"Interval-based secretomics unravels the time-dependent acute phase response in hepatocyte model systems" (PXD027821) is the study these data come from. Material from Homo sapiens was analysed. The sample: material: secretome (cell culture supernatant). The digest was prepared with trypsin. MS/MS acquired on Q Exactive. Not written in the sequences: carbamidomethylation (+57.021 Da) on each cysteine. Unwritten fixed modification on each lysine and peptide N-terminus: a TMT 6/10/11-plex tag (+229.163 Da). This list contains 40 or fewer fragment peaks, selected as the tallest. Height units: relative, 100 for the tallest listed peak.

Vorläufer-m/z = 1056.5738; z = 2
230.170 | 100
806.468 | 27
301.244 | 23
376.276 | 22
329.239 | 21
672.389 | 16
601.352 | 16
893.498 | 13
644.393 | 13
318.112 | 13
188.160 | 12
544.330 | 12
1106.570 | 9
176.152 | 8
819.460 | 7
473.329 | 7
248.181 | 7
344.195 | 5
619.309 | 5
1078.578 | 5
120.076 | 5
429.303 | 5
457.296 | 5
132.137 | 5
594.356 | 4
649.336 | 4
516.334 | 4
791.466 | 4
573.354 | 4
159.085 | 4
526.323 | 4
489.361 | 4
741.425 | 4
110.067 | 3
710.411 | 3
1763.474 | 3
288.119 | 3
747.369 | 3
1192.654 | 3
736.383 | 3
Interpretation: VTNGAFTGEISPGM(diox)IK
Est. probability: 85%
Elemental formula: C87[13C]8H156N20[15N]2O29S
Share of listed intensity explained: 77%
Protein: Triosephosphate isomerase (TPI1, P60174)
Species: Homo sapiens
Measured neutral mass: 2111.133 Da
Order taken from the database: T2-N3, G8-E9, P12-M14
Annotation: intact tag at 230.170; internal TGE at 288.119; a1+ at 301.244; internal PGM(diox) at 318.112; b1+ at 329.239; y1+ at 376.276; y2+ at 489.361; a3+ at 516.334; b3-H2O+ at 526.323; b3+ at 544.330; a4+ at 573.354; b4+ at 601.352; a5+ at 644.393; b5+ at 672.389; a6+ at 791.466; y5+ at 806.468; b6+ at 819.460; y6+ at 893.498; a9+ at 1078.578; b9+ at 1106.570; y9+ at 1192.654